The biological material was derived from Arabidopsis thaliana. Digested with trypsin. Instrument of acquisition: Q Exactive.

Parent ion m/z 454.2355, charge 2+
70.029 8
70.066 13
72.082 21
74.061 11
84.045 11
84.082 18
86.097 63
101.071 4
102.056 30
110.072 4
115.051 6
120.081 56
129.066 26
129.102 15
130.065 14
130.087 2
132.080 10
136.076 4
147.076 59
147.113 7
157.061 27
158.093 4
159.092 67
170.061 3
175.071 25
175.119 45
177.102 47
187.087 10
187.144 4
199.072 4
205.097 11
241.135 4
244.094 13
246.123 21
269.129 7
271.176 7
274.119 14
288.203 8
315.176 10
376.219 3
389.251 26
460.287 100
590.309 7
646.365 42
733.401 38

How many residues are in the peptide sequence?
It contains 8 residues.

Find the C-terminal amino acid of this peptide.
Residue: arginine (R).

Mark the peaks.
175.119	y_1
288.203	y_2
389.251	y_3
460.287	y_4
646.365	y_5
733.401	y_6
175.071	b_2
158.093	y_1-17
271.176	y_2-17
315.176	y_5-17^2+
157.061	b_2-18
244.094	b_3-18
147.076	a_2
246.123	int. SW-28
274.119	int. SW
74.061	Imm-T
86.097	Imm-L/I
159.092	Imm-W

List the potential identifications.
SSSWATLR
Confidence: 0.99